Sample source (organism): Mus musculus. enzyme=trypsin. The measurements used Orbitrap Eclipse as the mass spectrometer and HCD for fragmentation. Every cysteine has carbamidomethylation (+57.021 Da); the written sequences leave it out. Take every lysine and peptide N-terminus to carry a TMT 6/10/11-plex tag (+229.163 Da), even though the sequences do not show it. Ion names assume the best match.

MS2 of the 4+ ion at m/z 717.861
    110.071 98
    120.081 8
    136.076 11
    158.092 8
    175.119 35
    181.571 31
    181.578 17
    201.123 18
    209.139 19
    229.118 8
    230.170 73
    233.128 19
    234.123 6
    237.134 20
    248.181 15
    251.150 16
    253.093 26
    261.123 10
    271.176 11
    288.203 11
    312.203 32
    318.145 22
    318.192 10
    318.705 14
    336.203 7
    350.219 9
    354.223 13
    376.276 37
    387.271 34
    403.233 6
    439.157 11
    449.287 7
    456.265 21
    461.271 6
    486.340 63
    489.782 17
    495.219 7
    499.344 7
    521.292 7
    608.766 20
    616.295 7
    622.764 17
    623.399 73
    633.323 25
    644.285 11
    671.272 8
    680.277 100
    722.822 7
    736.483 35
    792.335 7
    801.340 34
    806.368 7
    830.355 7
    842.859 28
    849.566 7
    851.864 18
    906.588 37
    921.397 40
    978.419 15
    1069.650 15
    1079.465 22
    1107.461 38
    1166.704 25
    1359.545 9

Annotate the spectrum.
immonium H (110.071), immonium Y (136.076), y1-NH3 (158.092), y1 (175.119), internal DI-CO (201.123), internal HV-CO (209.139), internal DI (229.118), intact tag (230.170), internal PY-CO (233.128), internal HV (237.134), internal LH (251.150), internal HD (253.093), internal PY (261.123), y2-NH3 (271.176), y2 (288.203), y5²⁺ (312.203), internal PYG (318.145), internal HVV (336.203), internal LHV (350.219), y3 (387.271), internal DGEH (439.157), internal LHVV (449.287), b2 (456.265), y4 (486.340), internal EHDI (495.219), b3 (616.295), b8²⁺ (622.764), y5 (623.399), b9-H2O²⁺ (671.272), b9²⁺ (680.277), y6 (736.483), b11-H2O²⁺ (792.335), b11²⁺ (801.340), b4 (806.368), b12-H2O²⁺ (842.859), y7 (849.566), b12²⁺ (851.864), y8 (906.588), b5 (921.397), b6 (978.419), y9 (1069.650), a7 (1079.465), b7 (1107.461), y10 (1166.704), b9 (1359.545)

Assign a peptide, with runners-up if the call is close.
PECW[Trp->Kynurenin]DGEHDIETPYGLLHVVIR [0.90]

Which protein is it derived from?
Protein NDRG4 (Ndrg4, Q8BTG7), residues 2 to 23.